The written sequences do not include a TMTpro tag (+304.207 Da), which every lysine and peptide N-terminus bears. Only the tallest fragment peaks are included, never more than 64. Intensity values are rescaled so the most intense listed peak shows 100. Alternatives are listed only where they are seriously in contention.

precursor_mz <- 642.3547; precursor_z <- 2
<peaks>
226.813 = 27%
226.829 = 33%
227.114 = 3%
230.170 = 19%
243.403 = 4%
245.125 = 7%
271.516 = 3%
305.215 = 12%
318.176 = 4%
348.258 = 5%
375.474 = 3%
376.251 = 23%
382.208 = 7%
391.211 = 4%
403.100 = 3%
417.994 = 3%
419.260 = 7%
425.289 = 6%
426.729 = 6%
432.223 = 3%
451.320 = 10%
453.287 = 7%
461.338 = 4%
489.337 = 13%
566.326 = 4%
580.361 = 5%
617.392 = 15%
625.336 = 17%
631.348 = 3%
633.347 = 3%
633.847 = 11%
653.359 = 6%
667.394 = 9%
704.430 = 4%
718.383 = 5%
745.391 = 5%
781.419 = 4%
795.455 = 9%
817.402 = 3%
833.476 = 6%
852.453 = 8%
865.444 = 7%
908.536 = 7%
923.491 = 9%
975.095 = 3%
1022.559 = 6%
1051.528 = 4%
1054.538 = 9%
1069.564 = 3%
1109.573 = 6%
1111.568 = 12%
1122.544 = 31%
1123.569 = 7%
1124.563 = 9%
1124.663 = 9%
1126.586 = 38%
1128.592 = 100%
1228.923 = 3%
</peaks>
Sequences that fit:
#1 NFSQAAVSR - fairly high
Formula: C49[13C]7H91N15[15N]2O17
Precursor mass error: -0.5 ppm
Bond coverage: 8 of 8
Precursor neutral mass: 1282.695 Da
Matched peaks:
<peaks>
226.813 = 27% unassigned
226.829 = 33% unassigned
227.114 = 3% unassigned
230.170 = 19% unassigned
243.403 = 4% unassigned
245.125 = 7% y2-NH3
271.516 = 3% unassigned
305.215 = 12% whole tag
318.176 = 4% unassigned
348.258 = 5% unassigned
375.474 = 3% unassigned
376.251 = 23% unassigned
382.208 = 7% unassigned
391.211 = 4% unassigned
403.100 = 3% unassigned
417.994 = 3% unassigned
419.260 = 7% b1
425.289 = 6% unassigned
426.729 = 6% unassigned
432.223 = 3% unassigned
451.320 = 10% unassigned
453.287 = 7% unassigned
461.338 = 4% unassigned
489.337 = 13% unassigned
566.326 = 4% b2
580.361 = 5% unassigned
617.392 = 15% unassigned
625.336 = 17% unassigned
631.348 = 3% y6
633.347 = 3% p-H2O^2
633.847 = 11% p-NH3^2
653.359 = 6% b3
667.394 = 9% unassigned
704.430 = 4% unassigned
718.383 = 5% y7
745.391 = 5% unassigned
781.419 = 4% b4
795.455 = 9% unassigned
817.402 = 3% unassigned
833.476 = 6% unassigned
852.453 = 8% b5
865.444 = 7% y8
908.536 = 7% unassigned
923.491 = 9% b6
975.095 = 3% unassigned
1022.559 = 6% b7
1051.528 = 4% unassigned
1054.538 = 9% unassigned
1069.564 = 3% unassigned
1109.573 = 6% b8
1111.568 = 12% unassigned
1122.544 = 31% unassigned
1123.569 = 7% unassigned
1124.563 = 9% unassigned
1124.663 = 9% unassigned
1126.586 = 38% unassigned
1128.592 = 100% unassigned
1228.923 = 3% unassigned
</peaks>

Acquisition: Cleaved with trypsin. Source instrument: Orbitrap Fusion Lumos.